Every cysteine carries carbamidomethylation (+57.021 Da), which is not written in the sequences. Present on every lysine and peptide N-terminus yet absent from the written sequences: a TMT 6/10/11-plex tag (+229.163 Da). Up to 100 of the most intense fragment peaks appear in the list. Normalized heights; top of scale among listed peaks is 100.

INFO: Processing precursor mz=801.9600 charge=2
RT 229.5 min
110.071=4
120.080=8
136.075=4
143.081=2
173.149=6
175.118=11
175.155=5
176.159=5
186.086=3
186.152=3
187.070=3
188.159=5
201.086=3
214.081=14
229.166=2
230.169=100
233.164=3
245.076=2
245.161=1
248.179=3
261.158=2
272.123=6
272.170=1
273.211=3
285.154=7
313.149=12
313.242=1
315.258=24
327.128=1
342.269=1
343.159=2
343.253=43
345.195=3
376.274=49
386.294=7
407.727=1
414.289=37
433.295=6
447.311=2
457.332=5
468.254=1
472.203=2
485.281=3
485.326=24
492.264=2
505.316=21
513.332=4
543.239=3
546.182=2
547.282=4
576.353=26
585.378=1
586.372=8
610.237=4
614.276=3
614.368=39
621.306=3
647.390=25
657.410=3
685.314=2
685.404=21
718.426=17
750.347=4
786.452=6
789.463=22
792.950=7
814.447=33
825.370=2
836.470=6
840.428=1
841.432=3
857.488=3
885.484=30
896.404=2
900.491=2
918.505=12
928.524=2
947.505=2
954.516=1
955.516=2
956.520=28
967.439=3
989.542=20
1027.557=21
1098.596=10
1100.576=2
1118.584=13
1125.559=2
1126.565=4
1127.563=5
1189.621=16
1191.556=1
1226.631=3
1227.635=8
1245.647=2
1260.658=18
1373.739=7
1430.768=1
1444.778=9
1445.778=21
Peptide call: LAAEAEAAAAEK (99%)
Modified residues: only the fixed ones; Formula: C64[13C]8H121N15[15N]2O23; Calculated monoisotopic mass: 1601.9030 Da; Error: +1.5 ppm; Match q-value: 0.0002; Neutral mass: 1601.905 Da
Assigned peaks: {"143.081": "internal AA", "201.086": "internal AE", "230.169": "cleaved tag", "272.123": "internal AAE", "285.154": "internal AAAA", "315.258": "a1", "343.159": "internal AAEA", "343.253": "b1", "376.274": "y1", "386.294": "a2", "414.289": "b2", "457.332": "a3", "485.326": "b3", "505.316": "y2", "576.353": "y3", "586.372": "a4", "614.368": "b4", "647.390": "y4", "657.410": "a5", "685.404": "b5", "718.426": "y5", "786.452": "a6", "789.463": "y6", "792.950": "prec-H2O(2+)", "814.447": "b6", "857.488": "a7", "885.484": "b7", "900.491": "y7-H2O", "918.505": "y7", "928.524": "a8", "956.520": "b8", "989.542": "y8", "1027.557": "b9", "1098.596": "b10", "1100.576": "y9-H2O", "1118.584": "y9", "1189.621": "y10", "1227.635": "b11", "1260.658": "y11"}

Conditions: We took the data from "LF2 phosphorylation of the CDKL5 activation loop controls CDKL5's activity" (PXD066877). Organism(s): Chlamydomonas reinhardtii. Recorded for this sample: method: TMT 6-plex, Q Exactive Plus. The peptides come from proteins digested with trypsin. For these spectra the fragmentation method was HCD.